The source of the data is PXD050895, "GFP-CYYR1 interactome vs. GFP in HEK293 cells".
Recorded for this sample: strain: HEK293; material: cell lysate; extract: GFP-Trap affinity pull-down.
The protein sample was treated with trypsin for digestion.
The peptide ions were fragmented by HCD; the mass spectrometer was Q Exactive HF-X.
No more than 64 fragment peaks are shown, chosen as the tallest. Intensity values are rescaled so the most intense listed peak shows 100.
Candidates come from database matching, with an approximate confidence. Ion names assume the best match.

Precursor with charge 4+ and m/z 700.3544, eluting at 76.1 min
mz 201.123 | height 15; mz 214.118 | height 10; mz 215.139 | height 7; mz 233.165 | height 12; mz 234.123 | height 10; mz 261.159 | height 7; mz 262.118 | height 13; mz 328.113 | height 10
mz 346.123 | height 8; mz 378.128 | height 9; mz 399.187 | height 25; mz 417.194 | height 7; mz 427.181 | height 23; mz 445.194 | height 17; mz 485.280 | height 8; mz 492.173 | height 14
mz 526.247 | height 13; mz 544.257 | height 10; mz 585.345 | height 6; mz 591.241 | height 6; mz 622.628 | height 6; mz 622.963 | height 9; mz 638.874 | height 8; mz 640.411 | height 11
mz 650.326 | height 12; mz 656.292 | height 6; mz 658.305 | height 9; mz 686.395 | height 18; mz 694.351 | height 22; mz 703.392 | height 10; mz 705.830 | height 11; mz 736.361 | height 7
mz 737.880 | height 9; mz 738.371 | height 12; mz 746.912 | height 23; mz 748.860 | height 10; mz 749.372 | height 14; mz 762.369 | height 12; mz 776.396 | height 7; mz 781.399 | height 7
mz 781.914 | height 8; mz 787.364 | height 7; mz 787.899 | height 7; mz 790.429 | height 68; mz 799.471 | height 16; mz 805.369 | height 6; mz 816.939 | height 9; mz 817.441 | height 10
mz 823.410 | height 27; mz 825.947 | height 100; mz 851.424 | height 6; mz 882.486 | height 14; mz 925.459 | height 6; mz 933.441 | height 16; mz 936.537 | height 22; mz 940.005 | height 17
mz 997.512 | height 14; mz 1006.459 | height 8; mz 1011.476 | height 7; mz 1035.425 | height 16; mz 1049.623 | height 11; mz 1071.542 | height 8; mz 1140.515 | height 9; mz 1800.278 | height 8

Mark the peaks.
[(214.118, "internal VN"), (215.139, "internal LT"), (234.123, "internal NF-28"), (262.118, "internal NF"), (328.113, "b3-18"), (346.123, "b3"), (378.128, "internal FDD"), (417.194, "a4"), (427.181, "b4-18"), (445.194, "b4"), (492.173, "internal NFDD"), (526.247, "b5-18"), (544.257, "b5"), (585.345, "y5"), (638.874, "y11(2+)"), (658.305, "b6"), (686.395, "y6"), (703.392, "y12(2+)"), (746.912, "y13(2+)"), (781.914, "y14-17(2+)"), (787.364, "b7-18"), (790.429, "y14(2+)"), (799.471, "y7"), (805.369, "b7"), (816.939, "y15-18(2+)"), (817.441, "y15-17(2+)"), (825.947, "y15(2+)"), (882.486, "y16(2+)"), (936.537, "y8"), (940.005, "y17(2+)"), (997.512, "y18(2+)"), (1035.425, "b9"), (1049.623, "y9")]

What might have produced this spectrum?
ETDVVNFDDIASSENLLHLTANRPK 99%

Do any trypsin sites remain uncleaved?
It has none.